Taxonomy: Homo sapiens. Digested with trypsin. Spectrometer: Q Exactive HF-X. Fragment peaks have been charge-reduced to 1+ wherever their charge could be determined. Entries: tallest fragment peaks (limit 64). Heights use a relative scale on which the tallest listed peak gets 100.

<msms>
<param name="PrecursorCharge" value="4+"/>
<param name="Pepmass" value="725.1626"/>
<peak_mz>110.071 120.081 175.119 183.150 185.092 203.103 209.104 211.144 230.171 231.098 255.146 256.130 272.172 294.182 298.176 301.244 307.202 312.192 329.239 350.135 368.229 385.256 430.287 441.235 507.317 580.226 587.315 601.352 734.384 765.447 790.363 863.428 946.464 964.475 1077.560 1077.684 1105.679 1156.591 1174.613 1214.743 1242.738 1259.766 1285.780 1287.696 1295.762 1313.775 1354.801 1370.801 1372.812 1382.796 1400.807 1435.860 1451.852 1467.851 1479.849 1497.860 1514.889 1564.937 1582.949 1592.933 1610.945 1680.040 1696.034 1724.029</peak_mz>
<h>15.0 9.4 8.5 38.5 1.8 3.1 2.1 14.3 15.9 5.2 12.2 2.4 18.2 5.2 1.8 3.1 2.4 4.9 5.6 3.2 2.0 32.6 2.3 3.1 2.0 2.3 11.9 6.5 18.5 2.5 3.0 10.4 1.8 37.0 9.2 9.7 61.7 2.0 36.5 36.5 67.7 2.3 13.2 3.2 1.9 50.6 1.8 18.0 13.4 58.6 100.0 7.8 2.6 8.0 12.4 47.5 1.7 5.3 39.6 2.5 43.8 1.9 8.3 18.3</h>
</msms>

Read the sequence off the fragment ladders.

Neutral mass 2896.621 Da (precursor m/z 725.1626, 4+).

For the y series, read from the C-terminus and start from water plus a proton (19.018):
y1 175.119: +156.101 = R
y2 272.172: +97.053 = P
y3 385.256: +113.084 = L/I
y5 587.315: +202.059 = possibly A + M, or D + S
y6 734.384: +147.069 = F
y7 863.428: +129.044 = E
y8 964.475: +101.047 = T
y9 1077.560: +113.085 = L/I
y10 1174.613: +97.053 = P
y11 1287.696: +113.083 = L/I
Taking the last y ion from MH+ leaves 1609.93 = a gap, not read here

Starting from a proton (1.007), the b series reads from the N-terminus:
b1 329.239: +328.232 = V with the terminal +229.16
b2 430.287: +101.048 = T
b4 601.352: +171.065 = possibly G + N
b6 1105.679: +504.327 = possibly F + K(+229.16)
b7 1242.738: +137.059 = H
b8 1313.775: +71.037 = A
b9 1400.807: +87.032 = S
b10 1497.860: +97.053 = P
b11 1610.945: +113.085 = L/I
b12 1724.029: +113.084 = L/I

Putting the steps together: [+229.1629]-VT[171.065][504.327]HASPLLPLTEF[202.059]LPR. This is not a full sequence. L stands for leucine or isoleucine, which have the same mass.

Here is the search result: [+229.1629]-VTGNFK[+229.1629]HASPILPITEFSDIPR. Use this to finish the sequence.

- GN: calculated 171.064, observed 171.065
- FK[+229.1629]: calculated 504.326, observed 504.327
- SD: calculated 202.059, observed 202.059
Its calculated mass is 2896.622 Da, and the precursor gives 2896.621.

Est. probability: 99%
Fragment matches: y1 175.119, y2 272.172, y3 385.256, y5 587.315, y6 734.384, y7 863.428, y8 964.475, y9 1077.560, y10 1174.613, y11 1287.696, b1 329.239, b2 430.287, b4 601.352, b6 1105.679, b7 1242.738, b8 1313.775, b9 1400.807, b10 1497.860, b11 1610.945, b12 1724.029, y2-NH3 255.146, y3-NH3 368.229, y8-H2O 946.464, y10-H2O 1156.591, b8-H2O 1295.762, b9-H2O 1382.796, b10-H2O 1479.849, b11-H2O 1592.933, a1 301.244, a6 1077.684, a7 1214.743, a8 1285.780, a9 1372.812, a11 1582.949, a12 1696.034, PI-CO internal 183.150, SP internal 185.092, TE-CO internal 203.103, HA internal 209.104, PI internal 211.144, TE internal 231.098, ASP internal 256.130, PIT-H2O internal 294.182, SPI internal 298.176, PIT internal 312.192, FSD internal 350.135, PITE internal 441.235, H immonium 110.071, F immonium 120.081, tag ion 230.171